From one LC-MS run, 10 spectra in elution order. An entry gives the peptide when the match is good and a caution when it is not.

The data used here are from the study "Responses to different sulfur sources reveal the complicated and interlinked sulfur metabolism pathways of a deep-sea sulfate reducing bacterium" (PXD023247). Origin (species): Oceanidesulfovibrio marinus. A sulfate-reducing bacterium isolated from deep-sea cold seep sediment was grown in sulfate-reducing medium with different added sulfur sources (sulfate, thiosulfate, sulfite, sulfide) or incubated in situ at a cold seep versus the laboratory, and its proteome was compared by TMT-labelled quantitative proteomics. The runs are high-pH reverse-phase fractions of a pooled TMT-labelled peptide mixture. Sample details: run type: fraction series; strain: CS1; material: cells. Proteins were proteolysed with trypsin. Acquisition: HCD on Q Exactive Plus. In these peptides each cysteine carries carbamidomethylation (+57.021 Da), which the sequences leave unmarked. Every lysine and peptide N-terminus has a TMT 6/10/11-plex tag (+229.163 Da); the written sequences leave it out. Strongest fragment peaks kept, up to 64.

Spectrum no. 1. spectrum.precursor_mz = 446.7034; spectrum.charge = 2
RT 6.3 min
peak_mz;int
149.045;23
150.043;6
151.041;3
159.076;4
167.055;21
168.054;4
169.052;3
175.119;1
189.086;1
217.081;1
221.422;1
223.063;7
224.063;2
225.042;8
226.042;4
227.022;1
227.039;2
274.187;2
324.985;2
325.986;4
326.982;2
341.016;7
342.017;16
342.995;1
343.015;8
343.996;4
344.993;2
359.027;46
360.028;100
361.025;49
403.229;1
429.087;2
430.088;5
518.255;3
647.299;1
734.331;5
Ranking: no reliable match
Neutral mass: 891.392 Da

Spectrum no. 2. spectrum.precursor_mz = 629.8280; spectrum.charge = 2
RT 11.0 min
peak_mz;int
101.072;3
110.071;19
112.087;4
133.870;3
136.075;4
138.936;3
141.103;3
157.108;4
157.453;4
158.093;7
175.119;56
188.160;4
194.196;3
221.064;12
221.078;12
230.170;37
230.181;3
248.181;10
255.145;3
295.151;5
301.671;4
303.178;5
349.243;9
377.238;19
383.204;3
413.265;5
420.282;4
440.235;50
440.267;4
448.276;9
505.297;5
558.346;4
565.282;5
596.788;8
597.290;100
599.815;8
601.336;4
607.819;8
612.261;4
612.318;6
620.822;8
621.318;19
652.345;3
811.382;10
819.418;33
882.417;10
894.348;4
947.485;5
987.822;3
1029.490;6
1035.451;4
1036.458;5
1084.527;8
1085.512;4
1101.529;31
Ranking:
  FAGGAADQHR (0.75)
Neutral mass: 1257.641 Da
Fragment assignments:
101.07	imm Q
110.07	imm H
112.09	imm R-NH3
157.11	y(1)-H2O
158.09	y(1)-NH3
175.12	y(1)
230.17	intact tag
295.15	y(2)-NH3
349.24	a(1)
377.24	b(1)
420.28	a(2)
440.24	y(3)
448.28	b(2)
505.30	b(3)
620.82	parent-H2O++
621.32	parent-NH3++
811.38	y(8)
819.42	b(7)
882.42	y(9)
947.49	b(8)
1084.53	b(9)

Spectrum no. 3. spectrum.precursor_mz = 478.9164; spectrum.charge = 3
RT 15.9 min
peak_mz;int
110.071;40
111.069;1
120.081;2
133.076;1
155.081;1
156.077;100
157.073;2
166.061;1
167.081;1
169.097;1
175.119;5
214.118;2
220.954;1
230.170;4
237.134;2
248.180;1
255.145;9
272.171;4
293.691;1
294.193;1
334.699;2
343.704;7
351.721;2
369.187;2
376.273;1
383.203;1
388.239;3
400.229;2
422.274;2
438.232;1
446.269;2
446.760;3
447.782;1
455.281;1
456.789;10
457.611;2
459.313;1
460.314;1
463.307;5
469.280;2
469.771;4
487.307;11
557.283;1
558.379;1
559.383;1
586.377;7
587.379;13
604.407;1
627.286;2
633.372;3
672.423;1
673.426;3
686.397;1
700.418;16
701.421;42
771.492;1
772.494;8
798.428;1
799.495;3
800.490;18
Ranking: unknown
Neutral mass: 1433.727 Da

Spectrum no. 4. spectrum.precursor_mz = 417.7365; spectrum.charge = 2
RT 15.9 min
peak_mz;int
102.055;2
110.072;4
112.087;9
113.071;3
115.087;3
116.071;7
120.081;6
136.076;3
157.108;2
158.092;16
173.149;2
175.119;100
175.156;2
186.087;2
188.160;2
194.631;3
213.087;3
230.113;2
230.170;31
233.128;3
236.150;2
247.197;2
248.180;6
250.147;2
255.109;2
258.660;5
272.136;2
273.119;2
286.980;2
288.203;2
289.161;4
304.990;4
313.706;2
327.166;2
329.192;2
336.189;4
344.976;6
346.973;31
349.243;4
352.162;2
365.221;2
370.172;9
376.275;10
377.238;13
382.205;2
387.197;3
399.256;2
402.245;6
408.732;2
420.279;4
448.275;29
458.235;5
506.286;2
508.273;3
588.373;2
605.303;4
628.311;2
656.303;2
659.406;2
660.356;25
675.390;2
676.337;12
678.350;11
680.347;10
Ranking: unidentified
Neutral mass: 833.458 Da

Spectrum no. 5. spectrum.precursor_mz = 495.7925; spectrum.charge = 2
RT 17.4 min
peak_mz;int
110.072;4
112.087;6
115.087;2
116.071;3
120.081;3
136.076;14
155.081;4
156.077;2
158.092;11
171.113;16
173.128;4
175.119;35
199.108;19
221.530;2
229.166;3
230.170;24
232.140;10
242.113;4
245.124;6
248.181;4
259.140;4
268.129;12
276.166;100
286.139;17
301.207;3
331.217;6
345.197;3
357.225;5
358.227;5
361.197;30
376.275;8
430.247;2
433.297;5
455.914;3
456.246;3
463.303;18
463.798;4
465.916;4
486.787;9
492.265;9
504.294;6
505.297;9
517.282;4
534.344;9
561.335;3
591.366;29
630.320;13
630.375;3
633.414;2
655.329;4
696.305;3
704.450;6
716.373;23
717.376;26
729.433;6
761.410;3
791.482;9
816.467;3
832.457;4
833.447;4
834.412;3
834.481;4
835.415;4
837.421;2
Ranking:
  AESLVSR (0.85)
Calculated mass: 989.5708 Da; Explained intensity: 18%; Neutral mass: 989.570 Da; Order taken from the database: L4-V5
Fragment assignments:
112.09	imm R-NH3
158.09	y(1)-NH3
175.12	y(1)
230.17	intact tag
245.12	y(2)-NH3
301.21	b(1)
430.25	b(2)
486.79	parent-H2O++
517.28	b(3)
561.34	y(5)
729.43	b(5)
816.47	b(6)

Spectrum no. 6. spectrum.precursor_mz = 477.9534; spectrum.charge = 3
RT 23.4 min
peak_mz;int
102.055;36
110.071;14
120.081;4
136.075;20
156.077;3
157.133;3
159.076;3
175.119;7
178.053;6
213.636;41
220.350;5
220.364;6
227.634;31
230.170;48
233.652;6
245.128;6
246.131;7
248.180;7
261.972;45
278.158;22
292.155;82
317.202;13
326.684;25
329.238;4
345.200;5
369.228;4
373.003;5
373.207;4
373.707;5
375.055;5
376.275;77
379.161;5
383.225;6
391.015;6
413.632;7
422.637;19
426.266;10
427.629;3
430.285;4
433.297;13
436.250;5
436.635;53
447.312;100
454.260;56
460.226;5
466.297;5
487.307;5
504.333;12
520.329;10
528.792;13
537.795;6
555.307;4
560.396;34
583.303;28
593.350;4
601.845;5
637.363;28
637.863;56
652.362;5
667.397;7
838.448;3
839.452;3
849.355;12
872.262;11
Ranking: no reliable match
Neutral mass: 1430.838 Da

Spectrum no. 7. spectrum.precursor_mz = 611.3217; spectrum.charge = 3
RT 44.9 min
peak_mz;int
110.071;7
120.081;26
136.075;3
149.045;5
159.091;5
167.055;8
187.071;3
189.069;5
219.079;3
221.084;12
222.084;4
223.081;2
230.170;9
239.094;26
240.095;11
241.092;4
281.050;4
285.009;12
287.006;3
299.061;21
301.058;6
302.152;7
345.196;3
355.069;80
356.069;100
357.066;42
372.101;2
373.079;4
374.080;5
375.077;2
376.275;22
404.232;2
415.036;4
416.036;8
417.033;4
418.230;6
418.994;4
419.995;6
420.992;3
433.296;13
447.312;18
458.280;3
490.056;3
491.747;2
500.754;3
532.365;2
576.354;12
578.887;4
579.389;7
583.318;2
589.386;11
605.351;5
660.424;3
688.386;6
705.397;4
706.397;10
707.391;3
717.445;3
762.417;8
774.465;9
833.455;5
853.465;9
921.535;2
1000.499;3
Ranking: none found
Neutral mass: 1830.943 Da

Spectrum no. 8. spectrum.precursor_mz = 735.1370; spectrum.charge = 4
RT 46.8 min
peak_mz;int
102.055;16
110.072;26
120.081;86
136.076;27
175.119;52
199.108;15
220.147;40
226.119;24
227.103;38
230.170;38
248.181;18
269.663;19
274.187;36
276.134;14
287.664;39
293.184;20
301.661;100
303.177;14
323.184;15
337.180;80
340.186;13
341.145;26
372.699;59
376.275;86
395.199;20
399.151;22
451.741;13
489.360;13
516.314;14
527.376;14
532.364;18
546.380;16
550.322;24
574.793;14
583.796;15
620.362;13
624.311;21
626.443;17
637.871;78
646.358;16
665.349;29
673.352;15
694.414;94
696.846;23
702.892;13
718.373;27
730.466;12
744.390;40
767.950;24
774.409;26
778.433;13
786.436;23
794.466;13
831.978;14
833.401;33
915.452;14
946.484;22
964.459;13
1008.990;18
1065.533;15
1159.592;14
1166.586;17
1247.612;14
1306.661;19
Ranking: unidentified
Neutral mass: 2936.519 Da

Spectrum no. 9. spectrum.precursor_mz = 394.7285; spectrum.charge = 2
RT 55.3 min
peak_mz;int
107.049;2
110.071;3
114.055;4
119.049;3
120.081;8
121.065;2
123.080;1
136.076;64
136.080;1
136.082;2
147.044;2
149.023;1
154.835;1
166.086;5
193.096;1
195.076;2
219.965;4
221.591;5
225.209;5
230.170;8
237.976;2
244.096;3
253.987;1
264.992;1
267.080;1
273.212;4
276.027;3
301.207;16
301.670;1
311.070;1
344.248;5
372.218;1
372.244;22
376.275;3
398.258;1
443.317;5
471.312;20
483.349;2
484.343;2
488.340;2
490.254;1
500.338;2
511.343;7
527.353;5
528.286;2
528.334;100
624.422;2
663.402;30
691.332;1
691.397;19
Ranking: unidentified
Neutral mass: 787.442 Da

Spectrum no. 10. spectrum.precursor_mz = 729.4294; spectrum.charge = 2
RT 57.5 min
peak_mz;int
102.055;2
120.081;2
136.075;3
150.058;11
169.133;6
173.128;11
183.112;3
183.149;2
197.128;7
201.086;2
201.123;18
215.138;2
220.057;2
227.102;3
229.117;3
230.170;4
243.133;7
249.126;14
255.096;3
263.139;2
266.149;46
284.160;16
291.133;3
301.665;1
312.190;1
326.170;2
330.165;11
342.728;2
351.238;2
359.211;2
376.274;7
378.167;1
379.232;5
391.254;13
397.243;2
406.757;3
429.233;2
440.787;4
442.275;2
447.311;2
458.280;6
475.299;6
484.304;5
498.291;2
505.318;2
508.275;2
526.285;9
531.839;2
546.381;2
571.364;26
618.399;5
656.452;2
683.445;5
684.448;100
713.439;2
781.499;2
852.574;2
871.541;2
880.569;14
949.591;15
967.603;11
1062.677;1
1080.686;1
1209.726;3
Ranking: no confident match
Neutral mass: 1456.844 Da